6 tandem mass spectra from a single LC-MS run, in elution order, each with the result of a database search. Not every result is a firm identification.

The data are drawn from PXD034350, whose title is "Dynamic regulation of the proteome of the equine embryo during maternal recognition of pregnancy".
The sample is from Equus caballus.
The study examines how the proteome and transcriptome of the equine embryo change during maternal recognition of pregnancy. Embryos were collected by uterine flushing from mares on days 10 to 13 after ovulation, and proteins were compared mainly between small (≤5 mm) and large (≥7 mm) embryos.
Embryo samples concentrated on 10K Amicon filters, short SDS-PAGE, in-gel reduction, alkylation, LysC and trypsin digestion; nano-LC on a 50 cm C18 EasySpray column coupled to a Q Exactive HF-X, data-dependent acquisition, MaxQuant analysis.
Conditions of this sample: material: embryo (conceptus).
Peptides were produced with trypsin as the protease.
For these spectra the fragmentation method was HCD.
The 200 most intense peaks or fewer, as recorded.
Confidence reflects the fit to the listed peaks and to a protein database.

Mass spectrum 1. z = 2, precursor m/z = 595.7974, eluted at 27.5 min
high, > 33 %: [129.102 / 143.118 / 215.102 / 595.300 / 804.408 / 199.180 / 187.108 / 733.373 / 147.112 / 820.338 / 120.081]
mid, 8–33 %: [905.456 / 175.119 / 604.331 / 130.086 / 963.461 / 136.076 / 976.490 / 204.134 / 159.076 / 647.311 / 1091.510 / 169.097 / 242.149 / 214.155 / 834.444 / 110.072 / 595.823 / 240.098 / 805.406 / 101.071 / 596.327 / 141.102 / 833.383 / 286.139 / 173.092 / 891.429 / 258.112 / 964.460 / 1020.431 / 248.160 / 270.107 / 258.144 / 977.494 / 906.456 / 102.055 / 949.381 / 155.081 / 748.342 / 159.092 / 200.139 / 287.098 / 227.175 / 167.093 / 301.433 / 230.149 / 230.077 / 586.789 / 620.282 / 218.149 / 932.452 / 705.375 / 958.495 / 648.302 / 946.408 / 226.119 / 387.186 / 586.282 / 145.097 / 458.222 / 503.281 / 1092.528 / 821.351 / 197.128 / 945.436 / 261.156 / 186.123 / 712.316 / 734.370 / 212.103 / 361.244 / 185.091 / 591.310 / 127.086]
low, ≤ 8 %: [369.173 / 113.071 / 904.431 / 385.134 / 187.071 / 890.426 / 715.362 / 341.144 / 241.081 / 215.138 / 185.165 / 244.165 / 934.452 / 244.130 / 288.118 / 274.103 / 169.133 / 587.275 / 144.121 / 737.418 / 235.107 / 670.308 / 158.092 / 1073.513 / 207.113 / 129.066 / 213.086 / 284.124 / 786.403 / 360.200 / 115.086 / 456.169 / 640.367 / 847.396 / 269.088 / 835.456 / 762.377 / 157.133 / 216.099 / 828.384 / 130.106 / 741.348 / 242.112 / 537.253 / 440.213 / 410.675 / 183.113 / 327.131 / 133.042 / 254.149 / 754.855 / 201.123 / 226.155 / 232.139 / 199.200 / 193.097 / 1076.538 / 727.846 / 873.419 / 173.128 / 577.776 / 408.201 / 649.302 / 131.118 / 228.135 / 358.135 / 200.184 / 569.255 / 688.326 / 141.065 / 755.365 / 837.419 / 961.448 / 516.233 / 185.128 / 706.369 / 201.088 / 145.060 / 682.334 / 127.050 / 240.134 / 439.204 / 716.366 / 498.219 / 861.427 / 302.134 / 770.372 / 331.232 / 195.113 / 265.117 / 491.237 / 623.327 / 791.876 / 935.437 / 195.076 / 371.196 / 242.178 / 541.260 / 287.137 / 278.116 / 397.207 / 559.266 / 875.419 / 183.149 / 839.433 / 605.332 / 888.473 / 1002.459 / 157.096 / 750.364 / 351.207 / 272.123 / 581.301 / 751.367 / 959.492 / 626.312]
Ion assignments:
- imm(E), 102.06
- y1-H2O, 129.10
- y1-NH3, 130.09
- y1-H2O iso1, 130.11
- y1, 147.11
- a2, 187.11
- y2-H2O, 200.14
- y2-NH3, 201.12
- b2, 215.10
- y2, 218.15
- internal-ATA-H2O, 226.12
- internal-ATA, 244.13
- a3, 258.14
- internal-DAT-H2O, 270.11
- internal-TAE-H2O, 284.12
- b3, 286.14
- internal-DAT, 288.12
- internal-TAE, 302.13
- y3, 331.23
- b4-H2O, 369.17
- b4, 387.19
- b5-H2O, 440.21
- b5, 458.22
- y4, 503.28
- y10-H2O(2+), 537.25
- b6-H2O, 569.26
- precursor-H2O(2+), 586.79
- y5, 604.33
- y5 iso1, 605.33
- b7-H2O, 670.31
- y6-H2O, 715.36
- y6-H2O iso1, 716.37
- y6, 733.37
- y6 iso1, 734.37
- y7-H2O, 786.40
- y7, 804.41
- y7 iso1, 805.41
- y8, 905.46
- y8 iso1, 906.46
- y9, 976.49
- y9 iso1, 977.49
- y10-H2O, 1073.51
- y10, 1091.51
Interpretation: VDATAETD(+57.02)LAK
Est. probability: 0.75

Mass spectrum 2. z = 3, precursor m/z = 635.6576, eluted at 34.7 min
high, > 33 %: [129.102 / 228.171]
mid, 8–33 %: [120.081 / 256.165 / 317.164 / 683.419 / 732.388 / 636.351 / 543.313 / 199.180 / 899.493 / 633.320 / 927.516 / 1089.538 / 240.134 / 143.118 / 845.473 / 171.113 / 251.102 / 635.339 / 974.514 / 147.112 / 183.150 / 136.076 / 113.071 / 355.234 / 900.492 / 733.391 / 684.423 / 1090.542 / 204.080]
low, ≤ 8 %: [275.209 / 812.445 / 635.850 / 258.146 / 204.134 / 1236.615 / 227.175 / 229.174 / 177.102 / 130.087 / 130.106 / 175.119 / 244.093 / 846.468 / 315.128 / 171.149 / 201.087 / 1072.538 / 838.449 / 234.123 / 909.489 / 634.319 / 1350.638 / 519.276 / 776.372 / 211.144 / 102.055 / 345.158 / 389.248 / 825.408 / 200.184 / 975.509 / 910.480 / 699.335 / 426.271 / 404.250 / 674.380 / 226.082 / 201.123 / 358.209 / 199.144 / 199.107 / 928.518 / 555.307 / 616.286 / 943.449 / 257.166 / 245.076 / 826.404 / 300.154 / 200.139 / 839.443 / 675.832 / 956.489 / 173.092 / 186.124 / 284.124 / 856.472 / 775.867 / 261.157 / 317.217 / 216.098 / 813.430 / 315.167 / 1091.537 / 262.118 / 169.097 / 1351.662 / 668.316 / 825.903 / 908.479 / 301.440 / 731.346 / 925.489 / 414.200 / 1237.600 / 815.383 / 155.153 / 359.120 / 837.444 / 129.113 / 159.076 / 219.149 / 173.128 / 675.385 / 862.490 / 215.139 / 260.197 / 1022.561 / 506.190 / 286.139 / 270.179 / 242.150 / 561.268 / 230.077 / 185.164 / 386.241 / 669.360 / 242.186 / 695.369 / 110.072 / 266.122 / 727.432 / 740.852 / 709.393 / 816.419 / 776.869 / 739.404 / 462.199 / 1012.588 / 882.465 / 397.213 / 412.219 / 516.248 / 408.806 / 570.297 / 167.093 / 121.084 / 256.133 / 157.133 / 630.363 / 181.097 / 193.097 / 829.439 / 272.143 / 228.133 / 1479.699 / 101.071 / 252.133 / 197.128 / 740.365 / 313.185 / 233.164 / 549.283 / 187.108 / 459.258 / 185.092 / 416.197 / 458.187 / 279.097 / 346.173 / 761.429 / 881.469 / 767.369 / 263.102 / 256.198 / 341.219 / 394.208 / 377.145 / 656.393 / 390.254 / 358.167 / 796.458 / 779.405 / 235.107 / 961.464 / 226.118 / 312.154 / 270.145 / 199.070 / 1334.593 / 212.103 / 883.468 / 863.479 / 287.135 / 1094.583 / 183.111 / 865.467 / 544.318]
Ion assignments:
- imm(E), 102.06
- imm(F), 120.08
- imm(F) iso1, 121.08
- a1, 129.10
- y1-NH3, 130.09
- a1 iso1, 130.11
- internal-VA-CO, 143.12
- y1, 147.11
- internal-VA, 171.11
- internal-VV-CO, 171.15
- internal-AE-CO, 173.09
- internal-VV, 199.14
- internal-AE, 201.09
- internal-EN-CO, 216.10
- internal-EN-H2O, 226.08
- a2, 228.17
- a2 iso1, 229.17
- internal-ND, 230.08
- internal-NF-CO, 234.12
- internal-FD-CO, 235.11
- internal-EK-H2O, 240.13
- internal-EN, 244.09
- internal-DE, 245.08
- b2, 256.17
- b2 iso1, 257.17
- internal-EK, 258.15
- internal-NF, 262.12
- internal-FD, 263.10
- internal-VVA, 270.18
- y2, 275.21
- internal-VAE, 300.15
- internal-AEN, 315.13
- y5(2+), 317.16
- b3, 355.23
- internal-NDE, 359.12
- internal-NFD, 377.15
- y3-H2O, 386.24
- y3, 404.25
- internal-VAEN, 414.20
- b4, 426.27
- internal-VNDE, 458.19
- internal-AENF, 462.20
- internal-ENFD, 506.19
- y4, 519.28
- b5, 555.31
- y5, 633.32
- y5 iso1, 634.32
- b6, 669.36
- y11(2+), 675.83
- y12-H2O(2+), 731.35
- y6, 732.39
- y6 iso1, 733.39
- y13(2+), 775.87
- y13(2+) iso1, 776.37
- y13(2+) iso2, 776.87
- b7, 816.42
- y14(2+), 825.41
- y14(2+) iso1, 825.90
- y14(2+) iso2, 826.40
- y7, 845.47
- y8, 974.51
- y8 iso1, 975.51
- y9, 1089.54
- y9 iso1, 1090.54
- y9 iso2, 1091.54
- y10, 1236.62
- y12, 1479.70
Interpretation: (+57.02)-VVVAENFDEIVNDEKK
Est. probability: 0.70

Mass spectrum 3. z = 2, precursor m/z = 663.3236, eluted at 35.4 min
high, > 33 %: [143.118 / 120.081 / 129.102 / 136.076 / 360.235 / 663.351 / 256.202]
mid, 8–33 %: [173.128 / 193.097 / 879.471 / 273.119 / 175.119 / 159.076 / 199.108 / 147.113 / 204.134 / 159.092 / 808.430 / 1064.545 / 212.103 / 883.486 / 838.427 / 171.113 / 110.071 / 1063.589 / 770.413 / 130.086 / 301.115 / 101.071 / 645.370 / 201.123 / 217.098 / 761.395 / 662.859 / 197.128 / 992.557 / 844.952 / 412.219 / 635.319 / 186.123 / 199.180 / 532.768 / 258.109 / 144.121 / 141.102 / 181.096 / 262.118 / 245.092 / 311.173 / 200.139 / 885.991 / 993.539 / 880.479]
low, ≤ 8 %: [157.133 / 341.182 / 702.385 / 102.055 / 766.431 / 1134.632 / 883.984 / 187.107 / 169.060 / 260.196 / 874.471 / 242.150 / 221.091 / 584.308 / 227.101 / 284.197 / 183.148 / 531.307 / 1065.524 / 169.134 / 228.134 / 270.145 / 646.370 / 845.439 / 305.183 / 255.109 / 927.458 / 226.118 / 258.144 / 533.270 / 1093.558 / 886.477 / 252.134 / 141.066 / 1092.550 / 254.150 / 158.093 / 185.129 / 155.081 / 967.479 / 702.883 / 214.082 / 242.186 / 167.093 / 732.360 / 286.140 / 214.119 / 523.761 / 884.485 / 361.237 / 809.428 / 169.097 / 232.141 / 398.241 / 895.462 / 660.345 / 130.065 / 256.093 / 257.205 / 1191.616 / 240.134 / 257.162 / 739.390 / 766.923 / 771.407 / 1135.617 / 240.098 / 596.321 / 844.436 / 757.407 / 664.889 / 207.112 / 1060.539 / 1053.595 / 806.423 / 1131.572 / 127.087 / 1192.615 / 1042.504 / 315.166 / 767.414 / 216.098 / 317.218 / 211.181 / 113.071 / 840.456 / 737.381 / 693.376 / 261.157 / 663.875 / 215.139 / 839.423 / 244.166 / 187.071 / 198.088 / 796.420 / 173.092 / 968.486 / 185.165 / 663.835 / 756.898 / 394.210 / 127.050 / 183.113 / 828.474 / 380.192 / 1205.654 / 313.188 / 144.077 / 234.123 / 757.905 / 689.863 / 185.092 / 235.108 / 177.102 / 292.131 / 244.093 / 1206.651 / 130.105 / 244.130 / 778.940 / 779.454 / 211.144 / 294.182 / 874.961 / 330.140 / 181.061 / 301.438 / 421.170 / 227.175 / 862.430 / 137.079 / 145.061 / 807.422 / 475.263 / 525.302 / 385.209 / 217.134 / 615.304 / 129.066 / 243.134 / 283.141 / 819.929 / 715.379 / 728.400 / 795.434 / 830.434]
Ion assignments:
- imm(E), 102.06
- imm(F), 120.08
- y1-H2O, 129.10
- y1-NH3, 130.09
- y1-H2O iso1, 130.11
- y1, 147.11
- y2-H2O, 186.12
- y2-NH3, 187.11
- y2, 204.13
- a2, 234.12
- b2-NH3, 245.09
- b2, 262.12
- y3, 305.18
- y9-H2O(2+), 523.76
- y9(2+), 532.77
- y9(2+) iso1, 533.27
- y6, 737.38
- y7, 838.43
- y8, 967.48
- y8 iso1, 968.49
- y9, 1064.55
Interpretation: FNPETD(+57.02)FLTGK
Est. probability: 0.70

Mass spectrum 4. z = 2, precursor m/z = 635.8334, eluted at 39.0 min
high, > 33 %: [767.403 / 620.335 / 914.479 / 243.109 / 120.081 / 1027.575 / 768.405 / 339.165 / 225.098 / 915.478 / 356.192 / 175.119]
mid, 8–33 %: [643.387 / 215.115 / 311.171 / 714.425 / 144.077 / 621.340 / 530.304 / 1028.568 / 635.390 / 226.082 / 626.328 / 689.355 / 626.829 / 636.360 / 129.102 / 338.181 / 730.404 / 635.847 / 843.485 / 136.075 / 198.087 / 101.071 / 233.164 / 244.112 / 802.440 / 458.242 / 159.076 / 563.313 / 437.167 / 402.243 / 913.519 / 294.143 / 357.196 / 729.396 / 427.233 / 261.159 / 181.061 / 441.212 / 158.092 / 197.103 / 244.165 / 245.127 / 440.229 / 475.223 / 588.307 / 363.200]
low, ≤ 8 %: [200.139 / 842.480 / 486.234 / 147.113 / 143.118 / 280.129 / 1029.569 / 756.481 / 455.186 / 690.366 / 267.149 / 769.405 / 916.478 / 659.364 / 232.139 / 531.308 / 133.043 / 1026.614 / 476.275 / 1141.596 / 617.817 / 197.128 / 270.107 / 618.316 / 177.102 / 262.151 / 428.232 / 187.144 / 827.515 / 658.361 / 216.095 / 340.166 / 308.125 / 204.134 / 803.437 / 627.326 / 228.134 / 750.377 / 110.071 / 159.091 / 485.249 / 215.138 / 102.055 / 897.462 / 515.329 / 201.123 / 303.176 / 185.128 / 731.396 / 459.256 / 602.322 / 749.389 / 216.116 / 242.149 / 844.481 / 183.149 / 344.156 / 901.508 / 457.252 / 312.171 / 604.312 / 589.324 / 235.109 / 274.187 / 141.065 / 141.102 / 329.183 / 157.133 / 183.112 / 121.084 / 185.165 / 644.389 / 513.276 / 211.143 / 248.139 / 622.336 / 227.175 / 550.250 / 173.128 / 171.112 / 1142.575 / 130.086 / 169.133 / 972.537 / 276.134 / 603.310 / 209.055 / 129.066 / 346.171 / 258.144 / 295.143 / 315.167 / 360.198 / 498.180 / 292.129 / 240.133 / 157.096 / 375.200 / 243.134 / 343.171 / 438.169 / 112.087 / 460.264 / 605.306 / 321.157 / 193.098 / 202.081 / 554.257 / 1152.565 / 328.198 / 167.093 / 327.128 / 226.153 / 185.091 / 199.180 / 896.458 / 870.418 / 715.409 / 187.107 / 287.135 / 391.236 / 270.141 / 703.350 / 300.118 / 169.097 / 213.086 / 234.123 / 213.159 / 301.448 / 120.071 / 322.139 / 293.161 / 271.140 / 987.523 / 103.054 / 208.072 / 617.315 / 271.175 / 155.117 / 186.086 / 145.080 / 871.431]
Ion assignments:
- a1, 101.07
- imm(R-NH3), 112.09
- imm(F), 120.08
- imm(F) iso1, 121.08
- y1-NH3, 158.09
- internal-SL-CO, 173.13
- y1, 175.12
- internal-SL-H2O, 183.11
- internal-LT-CO, 187.14
- internal-LT-H2O, 197.13
- internal-NL-CO, 200.14
- internal-SL, 201.12
- a2, 215.12
- internal-LT, 215.14
- a2 iso1, 216.12
- b2-H2O, 225.10
- b2-NH3, 226.08
- internal-NL, 228.13
- internal-LF-CO, 233.16
- internal-GSL-H2O, 240.13
- b2, 243.11
- b2 iso1, 244.11
- y2-NH3, 245.13
- internal-GSL, 258.14
- internal-LF, 261.16
- y2, 262.15
- internal-FF-CO, 267.15
- internal-FGS, 292.13
- internal-FF, 295.14
- a3, 328.20
- b3-H2O, 338.18
- b3-NH3, 339.17
- b3-NH3 iso1, 340.17
- y3-NH3, 346.17
- b3, 356.19
- b3 iso1, 357.20
- y3, 363.20
- y7-H2O(2+), 375.20
- y4-NH3, 459.26
- b4-H2O, 485.25
- b4-NH3, 486.23
- y5, 563.31
- y6-H2O, 602.32
- y6-NH3, 603.31
- y6-NH3 iso1, 604.31
- y6, 620.34
- y6 iso1, 621.34
- precursor-H2O(2+), 626.33
- precursor-H2O(2+) iso1, 626.83
- precursor-H2O(2+) iso2, 627.33
- y7-H2O, 749.39
- y7-NH3, 750.38
- y7, 767.40
- y7 iso1, 768.41
- y7 iso2, 769.41
- y8-H2O, 896.46
- y8-H2O iso1, 897.46
- y8, 914.48
- y8 iso1, 915.48
- y8 iso2, 916.48
- y10, 1141.60
Interpretation: QNLFFGSLTSR selected as M+1
Est. probability: 0.99
Modified residues: none
Residues the ladder does not order: S7-L8

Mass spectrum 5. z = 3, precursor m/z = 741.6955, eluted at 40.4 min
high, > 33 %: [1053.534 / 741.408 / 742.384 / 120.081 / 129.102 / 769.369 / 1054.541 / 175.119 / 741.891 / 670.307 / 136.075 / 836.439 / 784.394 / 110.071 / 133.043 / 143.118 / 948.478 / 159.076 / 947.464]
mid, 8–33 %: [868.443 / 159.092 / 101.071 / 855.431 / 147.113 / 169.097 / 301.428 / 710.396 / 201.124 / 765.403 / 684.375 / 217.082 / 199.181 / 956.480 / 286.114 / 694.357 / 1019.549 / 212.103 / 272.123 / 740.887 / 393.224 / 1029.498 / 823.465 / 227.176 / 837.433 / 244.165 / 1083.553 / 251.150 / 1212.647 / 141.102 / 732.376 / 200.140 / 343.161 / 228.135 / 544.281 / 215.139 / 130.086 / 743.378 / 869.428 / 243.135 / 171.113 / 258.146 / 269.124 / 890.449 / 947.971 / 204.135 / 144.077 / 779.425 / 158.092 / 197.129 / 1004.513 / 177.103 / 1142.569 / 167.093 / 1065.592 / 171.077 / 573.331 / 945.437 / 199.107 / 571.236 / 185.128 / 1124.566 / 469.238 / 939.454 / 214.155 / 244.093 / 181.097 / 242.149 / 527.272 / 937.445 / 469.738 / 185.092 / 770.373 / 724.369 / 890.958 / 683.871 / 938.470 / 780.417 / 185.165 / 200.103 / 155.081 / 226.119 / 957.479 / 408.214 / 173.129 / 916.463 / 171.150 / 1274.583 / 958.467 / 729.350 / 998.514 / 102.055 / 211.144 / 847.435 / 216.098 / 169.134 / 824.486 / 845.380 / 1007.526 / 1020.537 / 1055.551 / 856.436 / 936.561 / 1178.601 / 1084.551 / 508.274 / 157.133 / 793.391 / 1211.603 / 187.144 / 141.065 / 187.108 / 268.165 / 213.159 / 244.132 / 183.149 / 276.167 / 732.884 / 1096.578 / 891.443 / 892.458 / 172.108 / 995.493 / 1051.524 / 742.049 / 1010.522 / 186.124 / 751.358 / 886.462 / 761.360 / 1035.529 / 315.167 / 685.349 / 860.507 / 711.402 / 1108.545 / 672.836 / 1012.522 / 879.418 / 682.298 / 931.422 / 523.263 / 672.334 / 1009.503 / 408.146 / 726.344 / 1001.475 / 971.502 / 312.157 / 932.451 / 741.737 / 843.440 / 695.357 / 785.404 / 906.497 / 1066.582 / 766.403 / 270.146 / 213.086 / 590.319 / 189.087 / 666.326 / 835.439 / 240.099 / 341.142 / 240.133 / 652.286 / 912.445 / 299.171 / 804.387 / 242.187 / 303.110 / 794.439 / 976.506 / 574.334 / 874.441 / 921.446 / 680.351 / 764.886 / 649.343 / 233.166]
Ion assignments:
- imm(E), 102.06
- imm(F), 120.08
- a1, 129.10
- imm(C(cam)), 133.04
- imm(Y), 136.08
- y1-NH3, 158.09
- y1, 175.12
- internal-AAP, 240.13
- internal-APT, 270.15
- internal-C(+57.02)AA, 303.11
- y3, 393.22
- y9(2+), 527.27
- b6-H2O, 652.29
- b6, 670.31
- b7-H2O, 751.36
- b7, 769.37
- b7 iso1, 770.37
- y6, 784.39
- y6 iso1, 785.40
- y7, 855.43
- y7 iso1, 856.44
- b8, 868.44
- y8-H2O, 938.47
- y8-NH3, 939.45
- y8, 956.48
- y8 iso1, 957.48
- y9-H2O, 1035.53
- y9, 1053.53
- y9 iso1, 1054.54
- y9 iso2, 1055.55
- y10, 1124.57
- y11-NH3, 1178.60
Interpretation: (+57.02)-VPADTEVVC(+57.02)AAPTAYIDFAR
Est. probability: 0.35
Alternative assignments: VPAD(+57.02)TEVVC(+57.02)AAPTAYIDFAR (0.20); VPADTE(+57.02)VVC(+57.02)AAPTAYIDFAR (0.20)
The fragments leave the site open.

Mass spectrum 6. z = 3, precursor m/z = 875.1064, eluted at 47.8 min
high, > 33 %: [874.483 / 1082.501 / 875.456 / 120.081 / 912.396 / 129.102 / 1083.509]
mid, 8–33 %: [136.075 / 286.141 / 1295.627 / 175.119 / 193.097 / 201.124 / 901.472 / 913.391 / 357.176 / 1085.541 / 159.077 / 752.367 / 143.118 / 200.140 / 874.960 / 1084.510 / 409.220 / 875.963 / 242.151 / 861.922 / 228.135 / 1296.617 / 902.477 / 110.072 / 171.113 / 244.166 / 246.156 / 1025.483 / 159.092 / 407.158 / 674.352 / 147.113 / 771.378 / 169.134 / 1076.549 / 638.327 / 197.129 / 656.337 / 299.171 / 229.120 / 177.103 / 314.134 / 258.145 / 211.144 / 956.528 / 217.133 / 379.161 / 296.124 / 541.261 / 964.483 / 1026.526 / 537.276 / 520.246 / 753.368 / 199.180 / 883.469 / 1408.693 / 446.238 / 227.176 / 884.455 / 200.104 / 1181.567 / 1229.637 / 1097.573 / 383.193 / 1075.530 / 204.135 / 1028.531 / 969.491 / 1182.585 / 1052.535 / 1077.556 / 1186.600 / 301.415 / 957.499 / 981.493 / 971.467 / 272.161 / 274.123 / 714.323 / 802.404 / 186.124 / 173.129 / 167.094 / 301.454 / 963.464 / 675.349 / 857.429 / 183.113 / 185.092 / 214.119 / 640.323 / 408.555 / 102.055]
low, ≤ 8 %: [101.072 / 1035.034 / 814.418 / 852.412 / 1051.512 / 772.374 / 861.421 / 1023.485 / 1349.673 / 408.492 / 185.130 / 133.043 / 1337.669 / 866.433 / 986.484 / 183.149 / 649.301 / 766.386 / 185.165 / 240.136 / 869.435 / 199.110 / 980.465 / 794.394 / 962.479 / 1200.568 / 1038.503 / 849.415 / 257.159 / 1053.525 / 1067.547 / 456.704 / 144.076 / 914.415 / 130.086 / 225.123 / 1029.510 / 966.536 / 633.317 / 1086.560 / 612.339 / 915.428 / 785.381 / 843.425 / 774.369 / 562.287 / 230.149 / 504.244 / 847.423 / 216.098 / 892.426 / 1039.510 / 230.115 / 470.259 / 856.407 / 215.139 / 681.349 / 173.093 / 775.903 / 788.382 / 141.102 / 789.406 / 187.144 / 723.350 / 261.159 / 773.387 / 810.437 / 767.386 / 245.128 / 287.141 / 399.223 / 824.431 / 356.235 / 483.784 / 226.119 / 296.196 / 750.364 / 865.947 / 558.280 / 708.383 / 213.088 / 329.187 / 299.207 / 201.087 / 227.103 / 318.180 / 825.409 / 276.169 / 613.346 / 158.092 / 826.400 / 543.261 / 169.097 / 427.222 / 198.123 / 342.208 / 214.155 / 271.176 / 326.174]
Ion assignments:
- imm(Q), 101.07
- imm(E), 102.06
- imm(F), 120.08
- imm(C(cam)), 133.04
- imm(Y), 136.08
- internal-LG-CO, 143.12
- y1-NH3, 158.09
- internal-VP-CO, 169.13
- internal-LG, 171.11
- y1, 175.12
- internal-PS, 185.09
- internal-VP, 197.13
- internal-QV-CO, 200.14
- a2, 201.12
- internal-GGV, 214.12
- internal-LQ-CO, 214.16
- internal-NT, 216.10
- internal-QV, 228.14
- b2, 229.12
- internal-TQ, 230.12
- internal-LQ, 242.15
- y2, 246.16
- a3, 258.15
- internal-LC(+57.02), 274.12
- b3, 286.14
- b3 iso1, 287.14
- internal-PSE-H2O, 296.12
- internal-GLQ, 299.17
- internal-PSE, 314.13
- internal-FGL, 318.18
- b4, 357.18
- y3, 409.22
- internal-FGLQ, 446.24
- y7(2+), 456.70
- b5, 504.24
- y4-NH3, 520.25
- y4, 537.28
- internal-PSELGG, 541.26
- b6-H2O, 543.26
- y5, 638.33
- b7-H2O, 656.34
- b7, 674.35
- y6, 752.37
- y6 iso1, 753.37
- b8-NH3, 785.38
- b8, 802.40
- y16-H2O(2+), 852.41
- y16(2+), 861.42
- y16(2+) iso1, 861.92
- b9-H2O, 883.47
- b9-NH3, 884.46
- b9, 901.47
- b9 iso1, 902.48
- y7, 912.40
- b10-NH3, 981.49
- y8, 1025.48
- y20-NH3(2+), 1051.51
- b11-H2O, 1067.55
- y9, 1082.50
- y9 iso1, 1083.51
- y9 iso2, 1084.51
- y10, 1181.57
- y12, 1295.63
- y13, 1408.69
Interpretation: DLGAFGLQVPSELGGVGLC(+57.02)NTQYAR selected as M+1
Est. probability: 0.99
Modified residues: carbamidomethylation on C19
Residues the ladder does not order: D1-L2, G6-L7, P10-E12